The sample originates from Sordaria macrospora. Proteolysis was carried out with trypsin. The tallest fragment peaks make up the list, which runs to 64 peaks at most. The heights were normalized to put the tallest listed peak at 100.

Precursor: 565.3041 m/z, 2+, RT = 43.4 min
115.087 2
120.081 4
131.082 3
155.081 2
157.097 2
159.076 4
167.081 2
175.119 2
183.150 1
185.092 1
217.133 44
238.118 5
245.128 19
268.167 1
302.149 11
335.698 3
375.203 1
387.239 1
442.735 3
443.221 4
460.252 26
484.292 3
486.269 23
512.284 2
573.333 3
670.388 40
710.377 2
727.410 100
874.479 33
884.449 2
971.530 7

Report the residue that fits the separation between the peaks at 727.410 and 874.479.
Observed difference: 147.069. Matching residue: phenylalanine (F). Residue mass: 147.068.

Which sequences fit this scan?
* ASPFGPLPSTR - 99%

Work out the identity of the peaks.
727.410 -> y7 | 217.133 -> internal-PF-CO | 670.388 -> y6 | 874.479 -> y8 | 460.252 -> y4 | 486.269 -> y9^2 | 245.128 -> internal-PF | 302.149 -> internal-PFG | 971.530 -> y9 | 238.118 -> b3-H2O | 120.081 -> immonium F | 159.076 -> b2 | 443.221 -> y4-NH3 | 335.698 -> y6^2 | 131.082 -> a2 | 573.333 -> y5 | 175.119 -> y1 | 710.377 -> y7-NH3 | 512.284 -> internal-PFGPL | 155.081 -> internal-GP | 167.081 -> internal-SP-H2O | 157.097 -> internal-SP-CO | 268.167 -> internal-GPL | 185.092 -> internal-SP

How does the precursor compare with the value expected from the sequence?
m/z calculated: 565.3037. Resulting error: +0.8 ppm.